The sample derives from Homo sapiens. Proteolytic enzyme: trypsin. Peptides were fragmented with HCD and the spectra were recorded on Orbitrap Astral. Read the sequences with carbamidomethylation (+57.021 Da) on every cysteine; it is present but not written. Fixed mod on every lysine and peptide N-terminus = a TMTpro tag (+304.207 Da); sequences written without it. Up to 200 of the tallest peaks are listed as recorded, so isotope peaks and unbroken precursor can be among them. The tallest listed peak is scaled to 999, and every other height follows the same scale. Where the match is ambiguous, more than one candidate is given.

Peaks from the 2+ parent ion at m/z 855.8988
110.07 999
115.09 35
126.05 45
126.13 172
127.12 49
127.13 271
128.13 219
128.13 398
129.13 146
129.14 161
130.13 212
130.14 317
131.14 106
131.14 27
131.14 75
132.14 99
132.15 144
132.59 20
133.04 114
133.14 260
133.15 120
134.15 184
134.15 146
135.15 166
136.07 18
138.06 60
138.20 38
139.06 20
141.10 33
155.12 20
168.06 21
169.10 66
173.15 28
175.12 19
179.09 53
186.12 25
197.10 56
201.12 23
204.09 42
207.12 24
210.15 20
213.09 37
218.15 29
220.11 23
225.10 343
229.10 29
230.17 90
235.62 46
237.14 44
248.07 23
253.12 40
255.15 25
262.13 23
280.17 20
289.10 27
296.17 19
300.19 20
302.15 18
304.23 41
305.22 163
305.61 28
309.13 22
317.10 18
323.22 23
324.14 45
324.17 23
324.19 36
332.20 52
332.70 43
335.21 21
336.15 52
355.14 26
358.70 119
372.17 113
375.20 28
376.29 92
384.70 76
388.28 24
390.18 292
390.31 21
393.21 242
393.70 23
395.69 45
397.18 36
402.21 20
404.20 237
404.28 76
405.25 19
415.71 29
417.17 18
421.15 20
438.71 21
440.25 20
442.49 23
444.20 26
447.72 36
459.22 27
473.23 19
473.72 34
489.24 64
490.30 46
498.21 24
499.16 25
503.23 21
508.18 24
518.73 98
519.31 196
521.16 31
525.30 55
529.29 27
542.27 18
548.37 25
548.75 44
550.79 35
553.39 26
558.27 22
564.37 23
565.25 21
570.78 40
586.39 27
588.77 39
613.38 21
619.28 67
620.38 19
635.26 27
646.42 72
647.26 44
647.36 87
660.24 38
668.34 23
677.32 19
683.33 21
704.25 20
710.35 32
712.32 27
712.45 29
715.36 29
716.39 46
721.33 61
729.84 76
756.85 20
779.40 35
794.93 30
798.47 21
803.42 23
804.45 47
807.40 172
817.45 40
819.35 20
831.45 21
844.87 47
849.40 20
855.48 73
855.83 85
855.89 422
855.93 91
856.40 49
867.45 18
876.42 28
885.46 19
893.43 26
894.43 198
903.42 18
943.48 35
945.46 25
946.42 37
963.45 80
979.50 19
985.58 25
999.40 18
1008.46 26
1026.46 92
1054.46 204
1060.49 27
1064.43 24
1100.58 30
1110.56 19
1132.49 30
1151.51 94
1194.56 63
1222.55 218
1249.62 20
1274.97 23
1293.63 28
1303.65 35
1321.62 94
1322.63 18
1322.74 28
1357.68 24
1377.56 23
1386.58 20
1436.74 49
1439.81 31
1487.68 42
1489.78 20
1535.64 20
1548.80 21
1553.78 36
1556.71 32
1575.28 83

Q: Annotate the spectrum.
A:
- 390.18: y3 +HSF
- 489.24: y4 +V
- 1064.43: y9
- 404.28: b1 +V
- 519.31: b2 +D
- 647.36: b3 +Q
- 807.40: b4 +C
- 894.43: b5 +S
- 1054.46: b6 +C
- 1151.51: b7 +P
- 1222.55: b8 +A
- 1321.62: b9 +V
- 729.84: b10++ +H
- 372.17: y3-H2O
- 542.27: y5-H2O
- 876.42: b5-H2O
- 721.33: b10-NH3++
- 376.29: a1
- 779.40: a4
- 1026.46: a6
- 1194.56: a8
- 855.89: prec++
- 141.10: int PA-CO
- 169.10: int PA
- 197.10: int HS-CO
- 225.10: int HS
- 237.14: int VH
- 248.07: int CS
- 289.10: int QC
- 324.17: int VHS
- 110.07: imm. H
- 133.04: imm. C(cam)
- 305.22: whole tag
- 126.13: reporter
- 127.12: reporter
- 127.13: reporter
- 128.13: reporter
- 128.13: reporter
- 129.13: reporter
- 129.14: reporter
- 130.13: reporter
- 130.14: reporter
- 131.14: reporter
- 131.14: reporter
- 131.14: reporter
- 132.14: reporter
- 132.15: reporter
- 133.14: reporter
- 133.15: reporter
- 134.15: reporter
- 134.15: reporter
- 135.15: reporter
- 856.40: prec++ isotope
- 1322.63: b9 isotope

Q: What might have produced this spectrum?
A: VDQCSCPAVHSF (confident)

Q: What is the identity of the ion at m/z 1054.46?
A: The ion b6 accounts for m/z 1054.46: the first 6 residues (VDQCSC), charge 1+.